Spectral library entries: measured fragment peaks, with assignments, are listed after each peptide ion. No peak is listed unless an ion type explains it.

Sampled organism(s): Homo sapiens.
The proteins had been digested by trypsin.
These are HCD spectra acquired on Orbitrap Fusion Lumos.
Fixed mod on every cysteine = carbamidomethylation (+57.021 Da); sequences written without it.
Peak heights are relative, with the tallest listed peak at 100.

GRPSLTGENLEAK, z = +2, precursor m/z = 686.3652
129.101[46][y1-H2O+] 130.085[21][y1-NH3+] 147.112[55][y1+] 197.102[37][b2-NH3+]
200.138[15][y2-H2O+] 201.122[9][y2-NH3+] 214.128[22][b2+] 215.136[7][LT internal]
218.148[94][y2+] 228.132[7][NL internal] 243.133[8][LE internal] 329.180[21][y3-H2O+]
347.191[15][y3+] 398.208[7][b4+] 456.728[24][b9++] 511.296[10][b5+]
513.269[22][b10++] 574.315[9][y5+] 577.790[7][b11++] 578.293[9][b11++ M+1]
612.341[14][b6+] 669.359[18][b7+] 677.348[22][p-H2O++] 760.379[8][y7+]
798.401[33][b8+] 861.434[8][y8+] 912.443[77][b9+] 997.531[31][a10+]
1025.522[40][b10+] 1126.570[27][a11+] 1154.565[100][b11+] 1158.584[36][y11+]
1197.607[22][a12+] 1225.599[38][b12+]
Est. probability: 99%

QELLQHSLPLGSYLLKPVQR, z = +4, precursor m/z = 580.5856
175.119[12][y1+] 286.155[11][y2-NH3+] 354.167[12][b3-NH3+] 366.196[11][b6-H2O++]
409.712[25][b7-H2O++] 457.611[19][y12+++] 466.252[11][b8-H2O++] 499.300[74][y4+]
576.086[12][p-H2O++++] 576.334[14][p-NH3++++] 576.585[17][p-NH3++++ M+1] 594.322[11][b5-H2O+]
627.396[33][y5+] 631.347[9][PLGSYL internal] 637.386[23][y11++] 685.913[100][y12++]
740.479[28][y6+] 742.462[11][y13++] 819.402[19][b7-NH3+] 853.562[16][y7+]
932.489[12][b8-NH3+] 1160.679[15][y10+]
Est. probability: 99%

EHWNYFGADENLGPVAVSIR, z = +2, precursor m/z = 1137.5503
159.092[10][immonium W] 175.119[17][y1+] 249.098[53][b2-H2O+] 267.109[100][b2+]
288.205[6][y2+] 296.150[5][HW-CO internal] 301.128[7][WN internal] 324.145[5][HW internal]
375.236[24][y3+] 435.179[13][b3-H2O+] 453.189[51][b3+] 464.194[7][WNY internal]
474.305[13][y4+] 545.343[19][y5+] 549.221[19][b4-H2O+] 567.232[18][b4+]
702.304[12][a5+] 712.284[15][b5-H2O+] 730.298[26][b5+] 741.462[20][y7+]
798.484[47][y8+] 849.373[8][a6+] 877.369[11][b6+] 911.566[14][y9+]
1025.616[18][y10+] 1129.044[21][p-NH3++] 1154.653[34][y11+] 1269.680[30][y12+]
1340.715[15][y13+] 1341.717[16][y13+ M+1] 1397.737[93][y14+] 1476.639[5][b12+]
1527.787[5][y15-NH3+] 1533.634[5][b13+] 1544.809[61][y15+] 1545.811[83][y15+ M+1]
1707.868[27][y16+] 1708.875[43][y16+ M+1] 1821.915[35][y17+] 1822.914[60][y17+ M+1]
Est. probability: 99%

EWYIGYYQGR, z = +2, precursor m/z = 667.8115
136.076[47][immonium Y] 159.092[9][immonium W] 175.119[10][y1+] 288.135[23][a2+]
298.119[16][b2-H2O+] 316.130[26][b2+] 360.199[5][y3+] 461.183[11][b3-H2O+]
479.193[7][b3+] 523.264[16][y4+] 686.328[13][y5+] 743.348[100][y6+]
856.431[51][y7+] 1019.493[51][y8+]
Est. probability: 99%

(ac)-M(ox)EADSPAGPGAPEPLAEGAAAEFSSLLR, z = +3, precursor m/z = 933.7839
175.120[55][y1+] 190.053[91][b1+] 316.110[41][EAD internal] 319.095[65][b2+]
390.131[35][b3+] 451.230[33][PAGPGA internal] 488.321[41][y4+] 592.192[83][b5+]
851.455[81][y7+] 879.471[39][y17++] 922.489[88][y8+] 993.533[90][y9+]
1121.588[100][y11+] 1250.624[69][y12+] 1321.666[50][y13+] 1531.818[39][y15+]
1757.910[41][y17+] 1758.901[71][y17+ M+1]
Est. probability: 90%